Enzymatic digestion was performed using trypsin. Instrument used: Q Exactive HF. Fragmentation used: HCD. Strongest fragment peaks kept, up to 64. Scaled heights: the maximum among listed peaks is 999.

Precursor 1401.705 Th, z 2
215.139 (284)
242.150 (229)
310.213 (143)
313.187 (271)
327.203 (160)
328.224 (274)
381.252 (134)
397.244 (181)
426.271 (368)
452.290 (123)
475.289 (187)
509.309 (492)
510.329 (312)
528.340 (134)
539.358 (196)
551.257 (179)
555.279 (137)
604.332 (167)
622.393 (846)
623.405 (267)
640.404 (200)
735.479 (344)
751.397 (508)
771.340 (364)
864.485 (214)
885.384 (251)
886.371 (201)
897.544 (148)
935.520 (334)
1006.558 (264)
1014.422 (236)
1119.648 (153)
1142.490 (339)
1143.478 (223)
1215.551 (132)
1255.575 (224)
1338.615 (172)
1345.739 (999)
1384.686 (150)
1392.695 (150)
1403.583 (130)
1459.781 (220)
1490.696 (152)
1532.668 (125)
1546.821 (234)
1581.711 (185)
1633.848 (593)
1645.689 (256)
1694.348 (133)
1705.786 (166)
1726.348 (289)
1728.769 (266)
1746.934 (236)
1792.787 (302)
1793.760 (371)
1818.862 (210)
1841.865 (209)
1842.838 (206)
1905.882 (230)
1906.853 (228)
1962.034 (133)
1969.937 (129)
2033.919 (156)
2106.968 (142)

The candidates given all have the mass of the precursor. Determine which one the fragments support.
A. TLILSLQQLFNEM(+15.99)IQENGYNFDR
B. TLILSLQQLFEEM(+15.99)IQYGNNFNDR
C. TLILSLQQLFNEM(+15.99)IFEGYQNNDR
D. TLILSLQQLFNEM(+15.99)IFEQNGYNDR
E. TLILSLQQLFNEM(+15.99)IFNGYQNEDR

TLILSLQQLFNEM(+15.99)IQENGYNFDR, candidate A.

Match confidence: high
Assigned peaks: y4+ (551.26), y6+ (771.34), y7+ (885.38), y8+ (1014.42), y9+ (1142.49), y10+ (1255.58), y13+ (1645.69), y14+ (1792.79), y16+ (2033.92), b2+ (215.14), b3+ (328.22), b5+ (528.34), b8+ (897.54), y11-CH4SO+ (1338.62), y14-CH4SO+ (1728.77), b3-H2O+ (310.21), b5-H2O+ (510.33), b6-H2O+ (623.41), precursor-H2O++ (1392.70)